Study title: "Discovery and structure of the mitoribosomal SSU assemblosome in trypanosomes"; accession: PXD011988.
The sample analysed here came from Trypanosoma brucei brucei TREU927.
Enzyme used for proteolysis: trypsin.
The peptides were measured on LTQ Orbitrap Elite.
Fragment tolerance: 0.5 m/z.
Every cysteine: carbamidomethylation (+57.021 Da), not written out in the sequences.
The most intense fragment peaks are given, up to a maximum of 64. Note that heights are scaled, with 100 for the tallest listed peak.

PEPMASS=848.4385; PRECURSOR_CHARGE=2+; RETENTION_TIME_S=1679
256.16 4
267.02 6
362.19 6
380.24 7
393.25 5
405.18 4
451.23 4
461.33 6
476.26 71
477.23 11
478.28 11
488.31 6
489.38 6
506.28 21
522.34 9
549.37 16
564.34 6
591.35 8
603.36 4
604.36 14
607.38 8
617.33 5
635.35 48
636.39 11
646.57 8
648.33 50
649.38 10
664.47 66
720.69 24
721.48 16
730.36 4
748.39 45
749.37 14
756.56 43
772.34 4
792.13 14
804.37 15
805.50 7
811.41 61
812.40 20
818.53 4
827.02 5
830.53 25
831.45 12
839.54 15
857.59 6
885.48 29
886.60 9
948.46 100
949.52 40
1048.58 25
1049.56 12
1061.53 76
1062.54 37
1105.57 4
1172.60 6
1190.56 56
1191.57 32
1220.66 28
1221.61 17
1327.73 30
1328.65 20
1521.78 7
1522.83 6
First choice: LAALHELHYGDAVMR
Match probability: 0.99
Elemental formula: C75H118N22O21S | Monoisotopic mass: 1694.8563 Da | Error: +3.6 ppm | Intensity explained: 85% | Backbone bonds with an ion: 13 of 14 | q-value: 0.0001 | Protein: Uncharacterized protein (Tb10.70.3940, Q38BP8) | Location: 192-206 | Precursor neutral mass: 1694.862 Da | Order taken from the database: V13-M14
What each peak is:
- y8, 948.46
- y9, 1061.53
- y4, 476.26
- y11^2, 664.47
- y7, 811.41
- y10, 1190.56
- y6, 648.33
- b6, 635.35
- b7, 748.39
- y13^2, 756.56
- y8 iso1, 949.52
- y9 iso1, 1062.54
- y10 iso1, 1191.57
- y11, 1327.73
- b8, 885.48
- b11, 1220.66
- b9, 1048.58
- b5, 506.28
- y7 iso1, 812.40
- y11 iso1, 1328.65
- b11 iso1, 1221.61
- prec-H2O^2, 839.54
- b7 iso1, 749.37
- y14^2, 792.13
- b9 iso1, 1049.56
- a5, 478.28
- b6 iso1, 636.39
- y4 iso1, 477.23
- y6 iso1, 649.38
- y9-H2O^2, 522.34
- b8 iso1, 886.60
- y5, 591.35
- a6, 607.38
- b14, 1521.78
- b14 iso1, 1522.83
- b5-NH3, 489.38
- y10-H2O, 1172.60
- b5-H2O, 488.31
- a8, 857.59
- b6-H2O, 617.33
- b10, 1105.57
- y3, 405.18
- b7-H2O, 730.36
- b3, 256.16